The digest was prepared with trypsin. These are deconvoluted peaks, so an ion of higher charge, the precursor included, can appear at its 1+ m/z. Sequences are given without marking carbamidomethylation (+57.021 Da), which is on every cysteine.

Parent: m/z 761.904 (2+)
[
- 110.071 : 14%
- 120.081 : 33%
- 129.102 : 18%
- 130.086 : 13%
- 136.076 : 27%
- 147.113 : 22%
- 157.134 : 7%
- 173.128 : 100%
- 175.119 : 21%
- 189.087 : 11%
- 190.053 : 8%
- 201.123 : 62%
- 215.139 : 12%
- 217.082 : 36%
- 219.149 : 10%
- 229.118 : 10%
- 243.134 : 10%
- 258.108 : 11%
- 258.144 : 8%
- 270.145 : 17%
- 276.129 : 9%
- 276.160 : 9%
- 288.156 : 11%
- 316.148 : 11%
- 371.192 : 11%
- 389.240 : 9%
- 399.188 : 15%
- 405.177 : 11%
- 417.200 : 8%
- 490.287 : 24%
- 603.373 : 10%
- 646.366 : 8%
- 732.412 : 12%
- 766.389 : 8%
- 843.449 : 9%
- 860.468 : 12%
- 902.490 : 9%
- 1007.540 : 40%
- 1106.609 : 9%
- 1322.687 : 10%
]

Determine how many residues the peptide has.
13 residues long.

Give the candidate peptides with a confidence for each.
  SLSEVFQEITLEK	0.99

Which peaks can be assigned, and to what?
imm(F) (120.081), y1-H2O+ (129.102), y1-NH3+ (130.086), y1+ (147.113), a2+ (173.128), internal SE-CO (189.087), b2+ (201.123), internal IT (215.139), internal SE (217.082), internal EV (229.118), internal EI (243.134), internal QE (258.108), y2-H2O+ (258.144), b3-H2O+ (270.145), b3+ (288.156), internal SEV (316.148), internal QEI (371.192), y3+ (389.240), b4-H2O+ (399.188), internal FQE (405.177), b4+ (417.200), y4+ (490.287), y5+ (603.373), y6+ (732.412), y7-NH3+ (843.449), y7+ (860.468), y8+ (1007.540), y9+ (1106.609), y11+ (1322.687)

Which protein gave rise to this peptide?
SFRICE_008027 (SFRICE_008027, A0A2H1WHQ4, Spodoptera frugiperda), residues 161 to 173 (not unique: other genes encoding it, 1).

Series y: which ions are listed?
y1, y3, y4, y5, y6, y7, y8, y9 and y11.

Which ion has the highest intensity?
m/z 173.128 corresponds to a2+, i.e. the first 2 residues (SL), charge 1+, minus CO.

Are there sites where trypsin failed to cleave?
No site was missed.